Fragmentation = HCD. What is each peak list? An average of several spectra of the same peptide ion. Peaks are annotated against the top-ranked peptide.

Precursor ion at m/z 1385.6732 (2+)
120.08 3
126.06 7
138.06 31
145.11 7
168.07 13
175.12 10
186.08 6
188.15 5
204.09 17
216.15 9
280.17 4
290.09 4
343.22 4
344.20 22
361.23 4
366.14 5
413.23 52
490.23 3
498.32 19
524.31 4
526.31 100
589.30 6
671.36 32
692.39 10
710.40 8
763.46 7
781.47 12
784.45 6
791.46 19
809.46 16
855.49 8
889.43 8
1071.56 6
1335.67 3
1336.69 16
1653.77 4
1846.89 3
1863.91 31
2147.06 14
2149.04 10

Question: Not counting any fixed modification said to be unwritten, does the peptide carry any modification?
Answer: Yes, the peptide carries an iTRAQ 4-plex tag on the N-terminus, phosphorylation on S3 and carbamidomethylation on C11.

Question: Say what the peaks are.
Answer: 175.12 (y1 +R); 671.36 (y5); 784.45 (y6 +L); 855.49 (y7 +A); 1071.56 (y9 +SE); 1335.67 (y11 +TY); 1653.77 (y14 +SC(+57.02)A); 1863.91 (y16 +PL); 2147.06 (y19 +PSV); 216.15 (b1 +(+144.10)-A); 344.20 (b2 +Q); 1846.89 (y16-NH3); 413.23 (b3-H3PO4); 526.31 (b4-H3PO4); 710.40 (b6-H3PO4); 809.46 (b7-H3PO4); 889.43 (b7-H2O); 188.15 (a1); 1336.69 (precursor-H3PO4++); 145.11 (intact tag)

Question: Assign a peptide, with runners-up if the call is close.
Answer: (+144.10)-AQS(+79.97)LPSVPLSC(+57.02)ATYSEALPNWVR
Chance of being right: 0.99
Lower-ranked matches: none found

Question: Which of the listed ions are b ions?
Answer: b1 and b2.